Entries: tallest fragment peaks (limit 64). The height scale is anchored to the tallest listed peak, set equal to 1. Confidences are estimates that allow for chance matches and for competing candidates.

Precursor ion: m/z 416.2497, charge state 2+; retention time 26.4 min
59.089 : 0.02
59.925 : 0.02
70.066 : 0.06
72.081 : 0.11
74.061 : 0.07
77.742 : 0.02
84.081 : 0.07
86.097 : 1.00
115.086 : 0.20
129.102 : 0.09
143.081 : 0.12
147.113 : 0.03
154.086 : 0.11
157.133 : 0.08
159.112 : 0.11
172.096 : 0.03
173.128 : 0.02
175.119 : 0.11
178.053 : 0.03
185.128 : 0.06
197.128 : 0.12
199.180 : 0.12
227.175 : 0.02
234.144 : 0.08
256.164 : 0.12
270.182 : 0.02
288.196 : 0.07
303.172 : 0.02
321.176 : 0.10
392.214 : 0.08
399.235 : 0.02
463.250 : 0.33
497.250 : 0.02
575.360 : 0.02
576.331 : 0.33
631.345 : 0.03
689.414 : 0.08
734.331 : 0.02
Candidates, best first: {"AAILAASSK": "99%"}
Modified residues: none; Monoisotopic mass: 830.4862 Da; Explained intensity: 74%; Bond coverage: 7 of 8; Protein match: ATPase (RAM_43965, A0A9R0P6T5); Protein positions: 667-675; Organism: Amycolatopsis mediterranei; Residues whose order the peaks leave open: none
Peak annotations: y1 147.113 | y2 234.144 | y3 321.176 | y4 392.214 | y5 463.250 | y6 576.331 | y7 689.414 | b2 143.081 | b3 256.164 | y1-H2O 129.102 | a2 115.086 | internal-AI-CO 157.133 | internal-AI 185.128 | internal-IL-CO 199.180 | internal-IL 227.175 | immonium K-NH3 84.081 | immonium L/I 86.097

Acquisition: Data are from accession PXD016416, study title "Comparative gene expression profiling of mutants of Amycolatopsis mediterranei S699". The sample was obtained from Amycolatopsis mediterranei S699. Conditions of this sample: material: cells. Proteins were proteolysed with trypsin. Data acquired on Q Exactive.